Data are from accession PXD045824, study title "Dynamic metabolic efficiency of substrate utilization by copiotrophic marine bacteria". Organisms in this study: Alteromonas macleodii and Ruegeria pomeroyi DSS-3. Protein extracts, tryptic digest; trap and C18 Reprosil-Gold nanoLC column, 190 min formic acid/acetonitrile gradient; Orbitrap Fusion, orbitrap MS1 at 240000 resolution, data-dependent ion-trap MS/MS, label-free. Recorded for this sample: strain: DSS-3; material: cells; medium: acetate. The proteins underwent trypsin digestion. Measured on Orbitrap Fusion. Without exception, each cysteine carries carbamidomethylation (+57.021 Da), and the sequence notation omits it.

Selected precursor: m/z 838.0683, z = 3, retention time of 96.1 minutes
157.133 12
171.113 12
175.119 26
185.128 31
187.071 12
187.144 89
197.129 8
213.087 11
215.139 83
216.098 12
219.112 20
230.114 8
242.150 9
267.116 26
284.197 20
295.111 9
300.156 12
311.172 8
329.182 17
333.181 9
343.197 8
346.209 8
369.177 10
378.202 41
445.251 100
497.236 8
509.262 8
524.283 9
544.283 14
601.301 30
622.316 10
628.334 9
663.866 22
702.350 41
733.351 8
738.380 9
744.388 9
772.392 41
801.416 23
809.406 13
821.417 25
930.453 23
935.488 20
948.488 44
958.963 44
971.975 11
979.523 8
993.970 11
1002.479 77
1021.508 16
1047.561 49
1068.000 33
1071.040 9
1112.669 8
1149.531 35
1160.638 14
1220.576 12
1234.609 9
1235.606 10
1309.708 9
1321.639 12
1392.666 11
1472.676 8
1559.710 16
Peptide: TLYMSGGQMGCPIVFRGPN(deam)GAAAR (tentative)
Observed mass: 2511.183 Da
Peak annotations:
445.251: y(5)
187.144: a(2)
215.139: b(2)
1002.479: y(20)(2+)
958.963: y(19)(2+)
772.392: y(15)(2+)
378.202: b(3)
1149.531: y(22)(2+)
1068.000: y(21)(2+)
267.116: int(YM-28)
175.119: y(1)
930.453: y(18)(2+)
663.866: y(13)(2+)
213.087: int(PN(deam))
993.970: y(20)-17(2+)
295.111: int(YM)
1309.708: y(13)-17
509.262: y(10)(2+)
197.129: b(2)-18